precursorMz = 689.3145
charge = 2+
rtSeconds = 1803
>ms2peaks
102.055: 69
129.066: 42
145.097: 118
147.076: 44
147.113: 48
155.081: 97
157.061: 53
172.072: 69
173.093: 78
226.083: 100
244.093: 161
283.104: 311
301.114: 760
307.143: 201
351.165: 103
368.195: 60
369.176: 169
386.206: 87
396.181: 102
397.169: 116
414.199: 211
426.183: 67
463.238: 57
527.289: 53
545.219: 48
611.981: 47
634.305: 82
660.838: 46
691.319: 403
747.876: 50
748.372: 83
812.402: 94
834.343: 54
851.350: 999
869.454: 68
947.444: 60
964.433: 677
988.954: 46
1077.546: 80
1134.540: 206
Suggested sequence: (ac)-SNGLIC(cam)GGNGVC(cam)K
Confidence in the match: 0.99
Formula: C54H92N18O20S2
Bonds covered: 9 of 12
Protein match: Integrin beta-1 (ITGB1, P05556)
Position in protein: 563-575
Organism: Homo sapiens
Measured neutral mass: 1376.614 Da
Peak annotations: y8 (851.35), b3 (301.11), y9 (964.43), y7 (691.32), b3-H2O (283.10), b4 (414.20), y11 (1134.54), y2 (307.14), b2 (244.09), b4-NH3 (397.17), b2-H2O (226.08), a4 (386.21), y6 (634.31), int. NG (172.07), a1 (102.06), y8²⁺ (426.18), y4 (463.24), b5 (527.29), y1 (147.11)

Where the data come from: The sample originates from Homo sapiens. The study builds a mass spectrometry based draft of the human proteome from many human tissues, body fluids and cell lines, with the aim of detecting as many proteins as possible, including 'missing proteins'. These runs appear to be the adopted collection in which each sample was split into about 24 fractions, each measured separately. Digestion enzyme: trypsin. Ions fragmented via HCD.